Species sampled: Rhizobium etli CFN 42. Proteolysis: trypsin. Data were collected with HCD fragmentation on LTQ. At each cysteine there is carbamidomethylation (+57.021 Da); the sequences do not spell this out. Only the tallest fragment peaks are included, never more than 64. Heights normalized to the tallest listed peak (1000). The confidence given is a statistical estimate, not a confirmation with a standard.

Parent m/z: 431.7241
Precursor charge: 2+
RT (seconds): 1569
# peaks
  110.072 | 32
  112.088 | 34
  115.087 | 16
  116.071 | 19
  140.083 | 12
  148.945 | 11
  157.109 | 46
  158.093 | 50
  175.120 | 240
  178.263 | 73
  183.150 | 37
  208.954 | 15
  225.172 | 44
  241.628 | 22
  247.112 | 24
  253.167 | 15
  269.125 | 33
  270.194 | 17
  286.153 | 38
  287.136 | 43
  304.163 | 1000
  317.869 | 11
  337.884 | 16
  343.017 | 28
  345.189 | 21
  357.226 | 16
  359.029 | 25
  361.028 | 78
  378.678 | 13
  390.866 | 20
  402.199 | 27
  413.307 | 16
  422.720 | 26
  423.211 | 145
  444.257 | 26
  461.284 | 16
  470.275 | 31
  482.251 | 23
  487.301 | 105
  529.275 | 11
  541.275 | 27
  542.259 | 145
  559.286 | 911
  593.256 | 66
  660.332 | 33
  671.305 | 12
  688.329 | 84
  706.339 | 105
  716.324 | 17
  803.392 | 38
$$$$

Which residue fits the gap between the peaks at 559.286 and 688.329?
The step is 129.043; glutamate (E) has residue mass 129.043 and matches it.

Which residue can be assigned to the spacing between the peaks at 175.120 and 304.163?
Difference 129.043, in line with glutamate (E) (residue mass 129.043).

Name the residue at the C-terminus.
R, arginine.

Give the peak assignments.
y1: 175.120
y2: 304.163
y5: 593.256
y6: 706.339
b2: 270.194
b3: 357.226
b4: 444.257
b5: 559.286
b6: 688.329
y1-H2O: 157.109
y1-NH3: 158.093
y2-H2O: 286.153
y2-NH3: 287.136
b2-NH3: 253.167
b5-H2O: 541.275
b5-NH3: 542.259
b6-NH3: 671.305
a6: 660.332
prec-H2O²⁺: 422.720
prec-NH3²⁺: 423.211
immonium R-NH3: 112.088

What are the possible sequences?
RISSDER
Estimated probability: 0.99
Competing matches: n/a

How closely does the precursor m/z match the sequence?
A theoretical m/z of 431.7225 puts the error at +3.7 ppm.